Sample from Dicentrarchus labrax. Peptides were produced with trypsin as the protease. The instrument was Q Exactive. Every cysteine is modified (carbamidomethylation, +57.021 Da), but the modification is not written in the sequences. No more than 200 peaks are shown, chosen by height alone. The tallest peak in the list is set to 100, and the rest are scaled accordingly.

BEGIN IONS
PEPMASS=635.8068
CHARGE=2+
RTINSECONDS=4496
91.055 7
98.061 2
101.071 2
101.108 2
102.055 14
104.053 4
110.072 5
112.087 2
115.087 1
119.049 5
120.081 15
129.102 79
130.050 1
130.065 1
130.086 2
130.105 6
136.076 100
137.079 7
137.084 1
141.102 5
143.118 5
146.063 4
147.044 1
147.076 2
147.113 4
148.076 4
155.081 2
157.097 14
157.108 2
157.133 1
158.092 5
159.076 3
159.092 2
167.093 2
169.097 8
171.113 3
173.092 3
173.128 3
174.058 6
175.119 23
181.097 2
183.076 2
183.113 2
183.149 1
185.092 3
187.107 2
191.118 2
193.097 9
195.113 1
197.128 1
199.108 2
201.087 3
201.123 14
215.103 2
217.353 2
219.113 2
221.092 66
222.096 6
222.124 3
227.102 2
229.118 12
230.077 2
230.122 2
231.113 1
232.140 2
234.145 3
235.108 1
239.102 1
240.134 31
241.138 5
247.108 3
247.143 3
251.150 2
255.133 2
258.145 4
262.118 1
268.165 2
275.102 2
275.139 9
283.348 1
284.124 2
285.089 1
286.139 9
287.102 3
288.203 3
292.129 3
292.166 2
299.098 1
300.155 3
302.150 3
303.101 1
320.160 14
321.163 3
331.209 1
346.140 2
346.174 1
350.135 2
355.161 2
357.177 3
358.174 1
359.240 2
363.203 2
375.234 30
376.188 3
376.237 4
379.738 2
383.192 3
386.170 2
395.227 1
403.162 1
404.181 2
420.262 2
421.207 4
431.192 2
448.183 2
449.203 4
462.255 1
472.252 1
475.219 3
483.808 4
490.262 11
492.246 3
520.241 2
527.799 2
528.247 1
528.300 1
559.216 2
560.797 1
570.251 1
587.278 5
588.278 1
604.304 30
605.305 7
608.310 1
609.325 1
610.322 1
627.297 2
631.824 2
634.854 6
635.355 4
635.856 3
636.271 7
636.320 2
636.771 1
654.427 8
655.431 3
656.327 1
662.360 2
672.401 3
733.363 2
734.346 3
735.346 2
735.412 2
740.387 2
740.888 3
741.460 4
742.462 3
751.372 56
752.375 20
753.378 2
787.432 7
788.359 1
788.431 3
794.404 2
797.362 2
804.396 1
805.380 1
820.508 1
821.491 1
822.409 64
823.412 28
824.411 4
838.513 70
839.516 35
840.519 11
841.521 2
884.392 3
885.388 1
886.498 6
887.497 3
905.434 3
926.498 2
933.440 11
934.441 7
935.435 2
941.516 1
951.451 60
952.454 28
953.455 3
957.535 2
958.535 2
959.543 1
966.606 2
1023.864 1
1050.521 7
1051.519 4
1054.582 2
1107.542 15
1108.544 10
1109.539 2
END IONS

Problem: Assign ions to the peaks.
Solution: y1 175.119; y2 288.203; y3 375.234; y4 490.262; y5 604.304; y6 751.372; y6²⁺ 376.188; y7 822.409; y8 951.451; y9 1050.521; y10 1107.542; b2 221.092; b3 320.160; b4 449.203; b5 520.241; y1-H2O 157.108; y1-NH3 158.092; y4-H2O 472.252; y5-NH3 587.278; y6-H2O 733.363; y6-NH3 734.346; y7-H2O 804.396; y7-NH3 805.380; y8-H2O 933.440; b3-H2O 302.150; b4-H2O 431.192; a2 193.097; a3 292.166; a4 421.207; a5 492.246; precursor-NH3²⁺ 627.297; internal GV-CO 129.102; internal GV 157.097; internal EA-CO 173.092; internal SL-CO 173.128; internal EA-H2O 183.076; internal SL-H2O 183.113; internal AF-CO 191.118; internal EA 201.087; internal SL 201.123; internal AF 219.113; internal VE 229.118; internal ND 230.077; internal FN 262.118; internal GVE 286.139; internal VEA 300.155; internal GVEA 357.177; internal AFND 448.183; immonium E 102.055; immonium R-NH3 112.087; immonium F 120.081; immonium Y 136.076; immonium Y 13C 137.079; b2 13C 222.096; internal VE 13C 230.122; b3 13C 321.163; y3 13C 376.237; y5-NH3 13C 588.278; y5 13C 605.305; y6-NH3 13C 735.346; y6 13C 752.375; y6 13C2 753.378; y7 13C 823.412; y7 13C2 824.411; y8-H2O 13C 934.441; y8 13C 952.454; y8 13C2 953.455; y9 13C 1051.519; y10 13C 1108.544; y10 13C2 1109.539

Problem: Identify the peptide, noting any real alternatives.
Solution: YGVEAFNDSLR
Probability correct: 99%
Other contenders: none in contention
Probable second peptide in the scan: DAYQNAFDISK (2+, m/z 636.30): y1 147.113; y2 234.145; b3 350.135; y4 462.255; y5 609.325; y7 794.404